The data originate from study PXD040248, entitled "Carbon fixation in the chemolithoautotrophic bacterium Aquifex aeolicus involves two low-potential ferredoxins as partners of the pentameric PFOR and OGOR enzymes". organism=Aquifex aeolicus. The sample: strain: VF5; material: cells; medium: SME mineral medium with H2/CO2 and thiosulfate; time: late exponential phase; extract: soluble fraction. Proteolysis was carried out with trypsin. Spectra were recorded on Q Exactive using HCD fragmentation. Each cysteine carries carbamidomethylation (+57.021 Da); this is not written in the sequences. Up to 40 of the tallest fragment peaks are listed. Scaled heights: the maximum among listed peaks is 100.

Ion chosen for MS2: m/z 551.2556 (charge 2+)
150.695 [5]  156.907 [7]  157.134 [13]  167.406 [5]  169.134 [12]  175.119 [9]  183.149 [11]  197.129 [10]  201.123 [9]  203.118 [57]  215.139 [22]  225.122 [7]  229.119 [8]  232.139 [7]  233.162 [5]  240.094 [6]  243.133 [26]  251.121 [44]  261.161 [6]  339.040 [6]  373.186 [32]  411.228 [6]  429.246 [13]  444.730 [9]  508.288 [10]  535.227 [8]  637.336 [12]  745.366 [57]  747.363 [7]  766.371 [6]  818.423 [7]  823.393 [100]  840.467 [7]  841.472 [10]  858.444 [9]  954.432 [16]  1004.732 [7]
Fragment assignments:
  175.119 y1
  232.139 y2
  251.121 a2
  508.288 y4
  637.336 y5
  766.371 y6
  823.393 y7
  954.432 y8
Putative peptide: FMGEELYGR
Reliability: 0.99
Modified residues: none
Matched intensity: 35%
Cleavages seen: 7 of 8
Source protein: D-3-phosphoglycerate dehydrogenase (serA, O67741)
Protein positions: 134-142
Species: Aquifex aeolicus